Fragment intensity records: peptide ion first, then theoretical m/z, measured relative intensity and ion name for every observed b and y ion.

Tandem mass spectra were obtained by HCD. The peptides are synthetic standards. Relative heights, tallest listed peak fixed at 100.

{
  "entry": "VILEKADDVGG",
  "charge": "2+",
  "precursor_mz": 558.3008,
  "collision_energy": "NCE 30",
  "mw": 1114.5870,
  "peaks": [[133.061,59,"y2"],[213.160,86,"b2"],[232.129,4,"y3"],[326.244,7,"b3"],[442.740,6,"b8++"],[452.225,2,"y9++"],[455.286,4,"b4"],[533.220,2,"y6"],[583.381,2,"b5"],[654.419,2,"b6"],[661.315,15,"y7"],[769.445,4,"b7"],[790.358,22,"y8"],[884.472,38,"b8"],[903.442,100,"y9"],[983.541,10,"b9"],[1016.526,7,"y10"]]
}

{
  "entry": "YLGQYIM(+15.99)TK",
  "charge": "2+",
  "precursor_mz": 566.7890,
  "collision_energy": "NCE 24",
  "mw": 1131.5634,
  "peaks": [[147.113,2,"y1"],[248.160,3,"y2"],[277.155,31,"b2"],[334.176,4,"b3"],[395.196,6,"y3"],[428.715,2,"y7++"],[462.235,5,"b4"],[485.257,6,"y8++"],[508.280,6,"y4"],[625.298,2,"b5"],[671.343,16,"y5"],[799.402,5,"y6"],[856.423,100,"y7"],[885.417,1,"b7"],[969.507,8,"y8"]]
}

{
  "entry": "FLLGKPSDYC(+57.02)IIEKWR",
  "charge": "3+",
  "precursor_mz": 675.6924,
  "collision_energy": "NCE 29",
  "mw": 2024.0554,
  "peaks": [[175.119,14,"y1"],[261.160,59,"b2"],[361.198,5,"y2"],[374.244,6,"b3"],[422.756,3,"y6++"],[431.265,2,"b4"],[489.293,12,"y3"],[502.771,3,"y7++"],[559.360,2,"b5"],[584.303,14,"y8++"],[591.287,2,"b10++"],[618.336,23,"y4"],[641.816,3,"y9++"],[685.332,4,"y10++"],[731.420,28,"y5"],[733.858,100,"y11++"],[797.906,10,"y12++"],[826.417,47,"y13++"],[844.504,13,"y6"],[858.472,5,"b8"],[882.959,65,"y14++"],[939.501,8,"y15++"],[1004.535,7,"y7"],[1021.535,5,"b9"],[1167.598,6,"y8"],[1181.566,7,"b10"],[1369.657,3,"y10"],[1466.710,15,"y11"]]
}

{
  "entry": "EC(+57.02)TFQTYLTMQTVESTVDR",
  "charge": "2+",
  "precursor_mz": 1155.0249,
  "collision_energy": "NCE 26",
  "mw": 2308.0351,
  "peaks": [[175.119,8,"y1"],[290.081,9,"b2"],[290.146,9,"y2"],[391.128,23,"b3"],[490.262,17,"y4"],[538.197,7,"b4"],[577.294,41,"y5"],[666.255,10,"b5"],[706.337,66,"y6"],[767.303,20,"b6"],[805.405,24,"y7"],[906.453,60,"y8"],[930.366,12,"b7"],[1034.511,75,"y9"],[1043.450,25,"b8"],[1144.498,18,"b9"],[1165.552,61,"y10"],[1266.599,100,"y11"],[1379.683,64,"y12"],[1542.747,31,"y13"],[1643.795,21,"y14"]]
}